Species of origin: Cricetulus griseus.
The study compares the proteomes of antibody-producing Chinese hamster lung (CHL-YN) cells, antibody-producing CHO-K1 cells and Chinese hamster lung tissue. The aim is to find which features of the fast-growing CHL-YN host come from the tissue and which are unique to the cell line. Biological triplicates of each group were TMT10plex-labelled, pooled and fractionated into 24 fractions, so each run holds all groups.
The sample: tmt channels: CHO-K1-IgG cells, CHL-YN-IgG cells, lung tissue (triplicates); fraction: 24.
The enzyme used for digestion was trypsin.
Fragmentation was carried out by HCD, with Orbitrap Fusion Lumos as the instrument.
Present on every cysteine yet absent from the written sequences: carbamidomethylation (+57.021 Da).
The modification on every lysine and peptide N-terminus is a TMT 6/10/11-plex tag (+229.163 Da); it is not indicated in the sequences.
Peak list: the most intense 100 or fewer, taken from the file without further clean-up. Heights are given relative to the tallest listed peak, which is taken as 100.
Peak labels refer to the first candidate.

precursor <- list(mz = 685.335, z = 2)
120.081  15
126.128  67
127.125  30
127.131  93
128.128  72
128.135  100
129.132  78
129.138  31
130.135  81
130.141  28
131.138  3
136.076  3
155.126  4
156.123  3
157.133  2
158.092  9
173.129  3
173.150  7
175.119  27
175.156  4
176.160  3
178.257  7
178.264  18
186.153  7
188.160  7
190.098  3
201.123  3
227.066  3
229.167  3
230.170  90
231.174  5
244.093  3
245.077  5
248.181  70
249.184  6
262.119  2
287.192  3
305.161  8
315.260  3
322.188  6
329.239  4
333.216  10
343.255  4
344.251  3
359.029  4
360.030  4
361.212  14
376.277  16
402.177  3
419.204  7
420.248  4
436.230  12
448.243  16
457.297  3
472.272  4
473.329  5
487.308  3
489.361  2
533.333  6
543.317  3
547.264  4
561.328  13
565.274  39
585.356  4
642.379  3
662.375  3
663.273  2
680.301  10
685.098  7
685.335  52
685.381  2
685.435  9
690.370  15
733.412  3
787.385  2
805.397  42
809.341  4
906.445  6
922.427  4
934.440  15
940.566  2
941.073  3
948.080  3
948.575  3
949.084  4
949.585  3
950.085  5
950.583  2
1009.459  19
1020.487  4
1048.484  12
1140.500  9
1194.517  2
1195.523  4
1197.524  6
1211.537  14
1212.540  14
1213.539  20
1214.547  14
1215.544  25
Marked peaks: 175.12 [y1], 322.19 [y2], 436.23 [y3], 565.27 [y4], 680.30 [y5], 809.34 [y6], 922.43 [y7], 1009.46 [y8], 361.21 [b1], 448.24 [b2], 561.33 [b3], 690.37 [b4], 805.40 [b5], 934.44 [b6], 1048.48 [b7], 158.09 [y1-NH3], 305.16 [y2-NH3], 419.20 [y3-NH3], 547.26 [y4-H2O], 663.27 [y5-NH3], 543.32 [b3-H2O], 787.39 [b5-H2O], 333.22 [a1], 420.25 [a2], 533.33 [a3], 662.38 [a4], 906.45 [a6], 1020.49 [a7], 685.34 [parent(2+)], 173.13 [internal SI-CO], 201.12 [internal SI], 227.07 [internal ED-H2O], 244.09 [internal EN], 245.08 [internal ED], 262.12 [internal NF], 120.08 [immonium F], 230.17 [tag ion], 126.13 [reporter ion], 127.13 [reporter ion], 127.13 [reporter ion], 128.13 [reporter ion], 128.14 [reporter ion], 129.13 [reporter ion], 129.14 [reporter ion], 130.14 [reporter ion], 130.14 [reporter ion], 131.14 [reporter ion], 231.17 [tag ion iso1]
Top hit: MSIEDENFR [confident]
Modifications: only the fixed ones; Formula: C55[13C]4H93N14[15N]O20S; Bond coverage: 8 of 8; Organism: Cricetulus griseus; Measured neutral mass: 1368.655 Da; Order not fixed by the main ion series: none